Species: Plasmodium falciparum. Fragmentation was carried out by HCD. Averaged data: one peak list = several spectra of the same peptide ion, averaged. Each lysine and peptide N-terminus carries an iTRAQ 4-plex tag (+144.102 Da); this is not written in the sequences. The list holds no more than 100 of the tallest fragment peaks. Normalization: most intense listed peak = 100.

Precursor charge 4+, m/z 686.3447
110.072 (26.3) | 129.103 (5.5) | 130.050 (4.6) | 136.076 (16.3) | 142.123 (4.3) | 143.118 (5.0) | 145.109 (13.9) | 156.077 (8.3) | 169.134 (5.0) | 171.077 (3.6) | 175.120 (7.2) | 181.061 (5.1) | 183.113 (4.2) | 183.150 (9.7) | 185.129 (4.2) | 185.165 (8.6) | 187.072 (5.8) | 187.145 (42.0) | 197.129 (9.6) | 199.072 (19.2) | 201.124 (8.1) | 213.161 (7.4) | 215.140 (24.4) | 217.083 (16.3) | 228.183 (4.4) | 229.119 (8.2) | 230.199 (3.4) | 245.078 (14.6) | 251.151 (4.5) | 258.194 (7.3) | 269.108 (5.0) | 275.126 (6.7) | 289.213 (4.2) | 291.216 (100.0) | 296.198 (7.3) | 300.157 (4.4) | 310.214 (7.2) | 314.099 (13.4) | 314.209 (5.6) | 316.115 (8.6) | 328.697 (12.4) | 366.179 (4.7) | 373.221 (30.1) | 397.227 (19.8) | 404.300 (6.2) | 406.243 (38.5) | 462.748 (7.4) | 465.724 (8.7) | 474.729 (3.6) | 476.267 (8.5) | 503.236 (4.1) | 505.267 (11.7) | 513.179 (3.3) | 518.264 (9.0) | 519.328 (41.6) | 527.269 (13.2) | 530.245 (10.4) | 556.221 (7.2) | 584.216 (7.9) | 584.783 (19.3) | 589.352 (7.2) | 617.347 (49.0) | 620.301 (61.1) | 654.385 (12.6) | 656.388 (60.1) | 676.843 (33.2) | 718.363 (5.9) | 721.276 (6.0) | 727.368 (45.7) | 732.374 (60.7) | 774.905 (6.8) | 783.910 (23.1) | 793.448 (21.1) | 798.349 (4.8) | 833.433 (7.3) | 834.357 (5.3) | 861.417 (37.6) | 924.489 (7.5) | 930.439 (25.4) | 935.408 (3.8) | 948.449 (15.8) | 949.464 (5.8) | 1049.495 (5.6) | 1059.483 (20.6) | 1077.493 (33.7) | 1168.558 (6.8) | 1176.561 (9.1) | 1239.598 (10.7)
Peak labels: y1 +K at 291.22, y2 +D at 406.24, y3 +I at 519.33, y4 +H at 656.39, y4^2 at 328.70, y5 +H at 793.45, y5^2 at 397.23, y6 +M at 924.49, y6^2 at 462.75, y7^2 +E at 527.27, y8 +D at 1168.56, y8^2 at 584.78, y9 +A at 1239.60, y9^2 at 620.30, y10^2 +I at 676.84, y11^2 +T at 727.37, y12^2 +L at 783.91, b1 +I at 258.19, b2 +D at 373.22, b4 +MI at 617.35, b5 +D at 732.37, b6 +E at 861.42, b7 +S at 948.45, b8 +E at 1077.49, b9 +V at 1176.56, y7-H2O^2 at 518.26, y11-H2O^2 at 718.36, y12-H2O^2 at 774.91, b7-H2O at 930.44, b8-H2O at 1059.48, a1 at 230.20, a3 at 476.27, a4 at 589.35, a6 at 833.43, a8 at 1049.50, int IA at 185.13, int VL-CO at 185.17, int AD at 187.07, int LT-CO at 187.15, int LT-H2O at 197.13, int ES-H2O at 199.07, int ID-CO at 201.12, int VL at 213.16, int LT at 215.14, int ES at 217.08, int ID at 229.12, int DE at 245.08, int HI at 251.15, int MH at 269.11, int HH at 275.13, int VLT-H2O at 296.20, int IAD at 300.16, int VLT at 314.21, int ADE at 316.12, int HID at 366.18, int HHID at 503.24, int DEMH at 513.18, immonium H at 110.07, intact tag at 145.11, b7 M+1 at 949.46
Peptide call: IDMIDESEVLTIADEMHHIDK - very high
Modifications: only the fixed ones
Theoretical neutral mass: 2741.3496 Da
Share of listed intensity explained: 85%
Residues whose order the peaks leave open: M3-I4